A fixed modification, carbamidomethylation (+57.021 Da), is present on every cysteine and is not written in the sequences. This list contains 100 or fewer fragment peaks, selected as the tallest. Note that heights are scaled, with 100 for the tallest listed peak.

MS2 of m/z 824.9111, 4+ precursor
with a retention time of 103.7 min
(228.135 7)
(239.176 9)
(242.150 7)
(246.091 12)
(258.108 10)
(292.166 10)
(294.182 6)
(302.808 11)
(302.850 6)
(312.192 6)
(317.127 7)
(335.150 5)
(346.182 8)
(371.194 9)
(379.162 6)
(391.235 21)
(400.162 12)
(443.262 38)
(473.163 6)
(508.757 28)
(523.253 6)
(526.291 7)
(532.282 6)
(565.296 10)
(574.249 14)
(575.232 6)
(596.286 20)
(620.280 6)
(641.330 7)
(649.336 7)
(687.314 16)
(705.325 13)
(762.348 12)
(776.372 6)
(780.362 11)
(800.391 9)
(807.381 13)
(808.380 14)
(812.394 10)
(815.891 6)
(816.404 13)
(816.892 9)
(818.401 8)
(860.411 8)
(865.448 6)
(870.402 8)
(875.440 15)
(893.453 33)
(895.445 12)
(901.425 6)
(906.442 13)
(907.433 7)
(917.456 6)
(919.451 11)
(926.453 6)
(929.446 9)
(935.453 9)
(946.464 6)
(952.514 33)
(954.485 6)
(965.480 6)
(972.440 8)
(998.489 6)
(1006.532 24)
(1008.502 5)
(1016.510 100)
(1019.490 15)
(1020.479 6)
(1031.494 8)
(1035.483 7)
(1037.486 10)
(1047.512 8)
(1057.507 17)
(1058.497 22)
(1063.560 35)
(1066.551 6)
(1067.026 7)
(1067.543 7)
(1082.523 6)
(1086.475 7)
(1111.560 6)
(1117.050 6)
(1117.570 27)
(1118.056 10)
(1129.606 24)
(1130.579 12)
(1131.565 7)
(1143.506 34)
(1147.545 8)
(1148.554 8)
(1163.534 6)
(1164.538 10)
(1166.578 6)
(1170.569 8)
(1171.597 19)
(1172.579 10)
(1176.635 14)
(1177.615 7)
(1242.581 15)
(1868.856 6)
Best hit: DFHPVPSIIGINNDEYGWILPTIM(ox)DPAQK
ID confidence: very strong
Molecular formula: C151H226N36O45S; Theoretical neutral mass: 3295.6224 Da; Precursor mass error: -2.1 ppm; Backbone bonds with an ion: 15 of 28; Source protein: Pyrethroid hydrolase Ces2e (Ces2e, Q8BK48); Residues: 331-359
Peak identities:
IN internal	228.135
PVP internal	294.182
LPT internal	312.192
b3	400.162
y4	443.262
NNDE internal	473.163
y9²⁺	508.757
b10²⁺	532.282
y10²⁺	565.296
b5	596.286
y6-H2O	687.314
y6	705.325
b7-H2O	762.348
b7	780.362
y7-H2O	800.391
b15-H2O²⁺	815.891
b15-NH3²⁺	816.404
y7	818.401
b8-H2O	875.440
b8	893.453
b16²⁺	906.442
y8	919.451
y9-CH4SO	952.514
y9-H2O	998.489
b9	1006.532
y9	1016.510
b18-NH3²⁺	1019.490
b10	1063.560
y10-H2O	1111.560
y10	1129.606
b11	1176.635
b17	1868.856

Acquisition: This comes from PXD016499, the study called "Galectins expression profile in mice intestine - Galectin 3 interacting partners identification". Species sampled: Mus musculus. Sample conditions: strain: C57BL/6; material: jejunum enterocytes. Enzyme: trypsin. For these spectra the fragmentation method was HCD.